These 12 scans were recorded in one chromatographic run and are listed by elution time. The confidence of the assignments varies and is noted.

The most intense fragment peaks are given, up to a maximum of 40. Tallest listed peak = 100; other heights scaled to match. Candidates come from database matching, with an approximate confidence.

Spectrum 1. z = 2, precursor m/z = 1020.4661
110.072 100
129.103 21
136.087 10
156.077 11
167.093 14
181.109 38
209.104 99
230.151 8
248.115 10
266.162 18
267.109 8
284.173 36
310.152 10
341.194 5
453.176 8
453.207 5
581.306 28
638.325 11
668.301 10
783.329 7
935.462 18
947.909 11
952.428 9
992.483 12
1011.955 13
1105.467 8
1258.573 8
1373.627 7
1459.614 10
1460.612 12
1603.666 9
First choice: HATKDDNEH(+57.02)PQEPAEHK [30%]; alternatively HATKDDNE(+57.02)HPQEPAEHK [10%]
Ion assignments, taking the likeliest candidate: y2 284.173, y5 581.306, y8 935.462, y10 1258.573, b2 209.104, b3 310.152, b6 668.301, b9 1105.467, b12 1459.614, y1-H2O 129.103, y2-H2O 266.162, a2 181.109, p-NH3^2+ 1011.955, TK internal 230.151, EH internal 267.109, imm(H) 110.072, b12 13C 1460.612

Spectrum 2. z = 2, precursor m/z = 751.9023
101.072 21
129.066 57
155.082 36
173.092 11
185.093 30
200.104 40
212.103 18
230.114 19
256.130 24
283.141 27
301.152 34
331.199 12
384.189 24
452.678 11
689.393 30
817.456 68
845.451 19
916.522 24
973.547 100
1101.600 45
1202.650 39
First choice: GAATTQGVQTTRPSK [99%]
Intensity explained: 92% | Backbone bonds with an ion: 9 of 14 | Source protein: Immmunoglobulin lambda light chain variable region (IGL, A0A0A1E6A8) | Species: Equus caballus
Ion assignments: y3 331.199, y6 689.393, y7 817.456, y8 916.522, y9 973.547, y10 1101.600, y11 1202.650, b2 129.066, b3 200.104, b4 301.152, b4-H2O 283.141, b5-H2O 384.189, a2 101.072, AT-H2O internal 155.082, AT internal 173.092, PS internal 185.093, TQ-H2O internal 212.103, TQ internal 230.114

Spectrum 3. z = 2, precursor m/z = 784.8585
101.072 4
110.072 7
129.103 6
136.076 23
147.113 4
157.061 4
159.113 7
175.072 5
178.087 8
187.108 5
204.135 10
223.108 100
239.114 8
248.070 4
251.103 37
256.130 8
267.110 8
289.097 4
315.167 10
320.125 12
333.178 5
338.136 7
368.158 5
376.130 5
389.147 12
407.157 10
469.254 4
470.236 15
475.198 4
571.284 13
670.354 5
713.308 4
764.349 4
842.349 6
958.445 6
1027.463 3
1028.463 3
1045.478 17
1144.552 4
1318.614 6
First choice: SYSSVSC(+57.02)QVTHQ(+0.98)GK [99%]
Intensity explained: 87% | Backbone bonds with an ion: 11 of 13
Ion assignments: y1 147.113, y2 204.135, y3 333.178, y4 470.236, y5 571.284, y6 670.354, y8 958.445, y9 1045.478, y10 1144.552, y12 1318.614, b2 251.103, b3 338.136, y1-H2O 129.103, y2-NH3 187.108, y3-H2O 315.167, y9-H2O 1027.463, b3-H2O 320.125, b4-H2O 407.157, a2 223.108, SS-H2O internal 157.061, SS internal 175.072, TH internal 239.114, SC(+57.02) internal 248.070, HQ(+0.98) internal 267.110, C(+57.02)Q internal 289.097, THQ(+0.98) internal 368.158, SC(+57.02)Q internal 376.130, VSC(+57.02)Q internal 475.198, imm(Q) 101.072, imm(H) 110.072, imm(Y) 136.076, y9-H2O 13C 1028.463

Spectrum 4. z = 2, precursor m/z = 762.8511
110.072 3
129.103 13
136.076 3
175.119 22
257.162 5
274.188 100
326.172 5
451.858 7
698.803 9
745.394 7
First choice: none found

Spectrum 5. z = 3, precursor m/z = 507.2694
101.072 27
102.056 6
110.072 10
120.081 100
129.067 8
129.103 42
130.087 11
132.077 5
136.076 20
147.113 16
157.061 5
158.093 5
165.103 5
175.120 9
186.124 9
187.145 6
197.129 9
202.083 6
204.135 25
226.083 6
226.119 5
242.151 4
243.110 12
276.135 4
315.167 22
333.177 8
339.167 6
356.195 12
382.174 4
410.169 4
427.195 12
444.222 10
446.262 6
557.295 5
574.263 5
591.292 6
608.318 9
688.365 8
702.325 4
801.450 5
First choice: KNSNFQLNQLQ(+0.98)GK [99%]
Intensity explained: 76% | Backbone bonds with an ion: 8 of 12
Ion assignments: y1 147.113, y2 204.135, y3 333.177, y4 446.262, y6 688.365, y7 801.450, b4 444.222, b5 591.292, y1-H2O 129.103, y1-NH3 130.087, y2-H2O 186.124, y3-H2O 315.167, y5-NH3 557.295, b2-NH3 226.119, b4-NH3 427.195, b5-NH3 574.263, b6-NH3 702.325, NS internal 202.083, QL internal 242.151, NQ internal 243.110, FQ internal 276.135, QLN internal 356.195, imm(Q) 101.072, imm(F) 120.081

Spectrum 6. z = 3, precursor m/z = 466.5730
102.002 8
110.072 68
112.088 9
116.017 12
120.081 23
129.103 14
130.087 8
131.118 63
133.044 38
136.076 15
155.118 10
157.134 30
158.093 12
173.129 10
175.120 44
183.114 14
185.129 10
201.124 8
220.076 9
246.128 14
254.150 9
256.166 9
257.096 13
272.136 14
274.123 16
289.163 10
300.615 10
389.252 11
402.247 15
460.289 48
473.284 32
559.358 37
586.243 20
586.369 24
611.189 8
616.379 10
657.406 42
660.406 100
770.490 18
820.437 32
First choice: C(+57.02)SENHLALALNR [99%]
Intensity explained: 39% | Backbone bonds with an ion: 7 of 11 | Source protein: Albumin (ALB, P35747) | Species: Equus caballus
Ion assignments: y1 175.120, y2 289.163, y3 402.247, y4 473.284, y5 586.369, y6 657.406, y7 770.490, y1-NH3 158.093, y2-NH3 272.136, b5-NH3 611.189, a1 133.044, a2 220.076, ALA internal 256.166, imm(H) 110.072, imm(R-NH3) 112.088

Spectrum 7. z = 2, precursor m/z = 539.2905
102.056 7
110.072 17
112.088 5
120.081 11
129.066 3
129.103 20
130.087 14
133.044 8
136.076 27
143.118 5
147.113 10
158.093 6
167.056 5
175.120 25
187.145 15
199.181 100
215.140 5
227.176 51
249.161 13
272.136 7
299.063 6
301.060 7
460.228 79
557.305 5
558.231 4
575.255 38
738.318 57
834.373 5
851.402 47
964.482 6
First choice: LLIYN(+0.98)GNNR [98%]
Intensity explained: 75% | Backbone bonds with an ion: 6 of 8
Ion assignments: y1 175.120, y4 460.228, y5 575.255, y6 738.318, y7 851.402, y8 964.482, b2 227.176, y1-NH3 158.093, y2-NH3 272.136, y5-NH3 558.231, y7-NH3 834.373, a2 199.181, imm(R-NH3) 112.088, imm(Y) 136.076

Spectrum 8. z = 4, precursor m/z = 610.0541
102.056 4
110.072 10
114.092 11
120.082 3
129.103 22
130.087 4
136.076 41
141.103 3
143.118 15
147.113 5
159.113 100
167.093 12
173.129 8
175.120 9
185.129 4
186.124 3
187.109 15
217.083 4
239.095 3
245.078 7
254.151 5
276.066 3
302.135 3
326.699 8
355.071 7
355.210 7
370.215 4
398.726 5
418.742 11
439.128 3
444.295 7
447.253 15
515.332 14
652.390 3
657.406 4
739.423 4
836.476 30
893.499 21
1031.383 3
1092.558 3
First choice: no reliable match

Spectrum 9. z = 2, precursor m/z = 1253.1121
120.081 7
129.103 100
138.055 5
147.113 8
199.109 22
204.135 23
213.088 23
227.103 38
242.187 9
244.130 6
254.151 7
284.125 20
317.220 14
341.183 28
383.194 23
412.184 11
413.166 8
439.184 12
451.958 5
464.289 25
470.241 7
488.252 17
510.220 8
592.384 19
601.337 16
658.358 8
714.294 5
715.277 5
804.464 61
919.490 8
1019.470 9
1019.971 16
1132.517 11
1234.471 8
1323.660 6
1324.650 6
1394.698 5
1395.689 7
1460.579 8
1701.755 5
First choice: LKPEPDAQC(+57.02)AAFQ(+0.98)EDPDKFLGK [50%]; alternatively LKPEPDAQ(+0.98)C(+57.02)AAFQEDPDKFLGK [45%]
Ion assignments, taking the likeliest candidate: y1 147.113, y2 204.135, y3 317.220, y4 464.289, y5 592.384, y7 804.464, y8 919.490, y11 1324.650, y12 1395.689, y18^2+ 1019.470, y20^2+ 1132.517, b2 242.187, b15 1701.755, y1-H2O 129.103, PDA internal 284.125, PDK internal 341.183, PDAQ internal 412.184, EPDA internal 413.166, PEPD internal 439.184, PDKF internal 488.252, PEPDA internal 510.220, PDKFL internal 601.337, PDKFLG internal 658.358, imm(F) 120.081, y18^2+ 13C 1019.971

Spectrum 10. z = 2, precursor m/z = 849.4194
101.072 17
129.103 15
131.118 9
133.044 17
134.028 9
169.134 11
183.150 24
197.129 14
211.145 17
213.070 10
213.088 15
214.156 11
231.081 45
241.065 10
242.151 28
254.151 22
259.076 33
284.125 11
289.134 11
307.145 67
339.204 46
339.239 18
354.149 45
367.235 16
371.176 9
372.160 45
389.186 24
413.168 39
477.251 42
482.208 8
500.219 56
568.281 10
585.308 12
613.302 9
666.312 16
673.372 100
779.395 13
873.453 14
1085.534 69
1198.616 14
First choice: no reliable match

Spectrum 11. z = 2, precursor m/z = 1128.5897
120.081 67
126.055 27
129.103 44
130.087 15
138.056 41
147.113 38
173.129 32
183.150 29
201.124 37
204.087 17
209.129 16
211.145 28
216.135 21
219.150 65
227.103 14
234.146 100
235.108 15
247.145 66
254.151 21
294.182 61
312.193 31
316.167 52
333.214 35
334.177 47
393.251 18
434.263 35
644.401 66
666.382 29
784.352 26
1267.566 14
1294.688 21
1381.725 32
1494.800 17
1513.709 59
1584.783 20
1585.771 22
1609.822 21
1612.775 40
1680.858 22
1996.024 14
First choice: VFSLEADLSGITEEVPLTVSK plus a sodium ion in place of a proton (+21.982 Da), site not determined [90%]
Ion assignments: y1 147.113, y2 234.146, y3 333.214, y4 434.263, y6 644.401, y12 1294.688, y13 1381.725, y14 1494.800, y15 1609.822, y16 1680.858, b2 247.145, b3 334.177, b14 1513.709, b15 1612.775, y1-H2O 129.103, y1-NH3 130.087, y2-H2O 216.135, b3-H2O 316.167, a2 219.150, a15 1584.783, SL-CO internal 173.129, PL-CO internal 183.150, SL internal 201.124, PL internal 211.145, FS internal 235.108, PLT-H2O internal 294.182, PLT internal 312.193, imm(F) 120.081

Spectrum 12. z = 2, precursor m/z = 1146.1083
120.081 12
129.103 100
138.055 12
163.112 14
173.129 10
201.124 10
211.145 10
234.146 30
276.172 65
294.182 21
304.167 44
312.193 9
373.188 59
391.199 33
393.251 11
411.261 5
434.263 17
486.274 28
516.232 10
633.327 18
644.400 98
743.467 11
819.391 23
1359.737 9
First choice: (+57.02)-VFSLEADLSGITEEVPLTVSK [40%]
Ion assignments: y2 234.146, y4 434.263, y6 644.400, y7 743.467, y13 1359.737, b2 304.167, b3 391.199, b5 633.327, b7 819.391, b3-H2O 373.188, b4-H2O 486.274, a1 129.103, a2 276.172, SL-CO internal 173.129, SL internal 201.124, PL internal 211.145, PLT-H2O internal 294.182, PLT internal 312.193, VPLT internal 411.261, imm(F) 120.081

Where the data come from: Sample from Equus caballus. Conditions of this sample: material: synovial fluid; extract: native (no depletion). Digest: trypsin. Data acquired on Q Exactive.